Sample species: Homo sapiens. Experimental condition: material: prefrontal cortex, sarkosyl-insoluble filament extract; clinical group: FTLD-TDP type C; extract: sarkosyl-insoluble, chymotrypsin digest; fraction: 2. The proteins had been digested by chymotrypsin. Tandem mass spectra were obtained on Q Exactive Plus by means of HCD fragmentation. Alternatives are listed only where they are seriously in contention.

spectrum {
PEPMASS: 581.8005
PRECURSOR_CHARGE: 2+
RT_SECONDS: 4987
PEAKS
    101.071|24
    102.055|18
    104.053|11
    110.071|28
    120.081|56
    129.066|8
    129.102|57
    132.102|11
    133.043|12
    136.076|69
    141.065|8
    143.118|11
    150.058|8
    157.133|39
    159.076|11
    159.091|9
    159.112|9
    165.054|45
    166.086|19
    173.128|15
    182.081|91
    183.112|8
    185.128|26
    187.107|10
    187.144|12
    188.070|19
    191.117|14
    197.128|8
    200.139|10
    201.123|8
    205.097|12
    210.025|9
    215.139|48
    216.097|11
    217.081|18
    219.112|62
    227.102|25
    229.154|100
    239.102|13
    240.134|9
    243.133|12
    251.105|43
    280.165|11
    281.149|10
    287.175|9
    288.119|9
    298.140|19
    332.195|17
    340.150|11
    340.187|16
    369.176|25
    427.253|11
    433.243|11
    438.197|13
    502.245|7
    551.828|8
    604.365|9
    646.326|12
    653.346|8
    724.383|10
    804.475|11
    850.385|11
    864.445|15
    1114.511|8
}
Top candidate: IALEPEAASVY, almost certain
Precursor error: -4.6 ppm; Share of listed intensity explained: 27%; Bond coverage: 6 of 10; Protein match: Heat shock 70 kDa protein 12B (HSPA12B, Q96MM6); Location: 239-249; Neutral mass: 1161.586 Da
Peaks accounted for:
m/z 102.055: E immonium
m/z 136.076: Y immonium
m/z 157.133: a2
m/z 182.081: y1
m/z 185.128: b2
m/z 281.149: y2
m/z 298.140: internal PEA
m/z 340.187: internal LEP
m/z 369.176: internal PEAA
m/z 427.253: b4
m/z 653.346: b6
m/z 724.383: b7
m/z 864.445: b9-H2O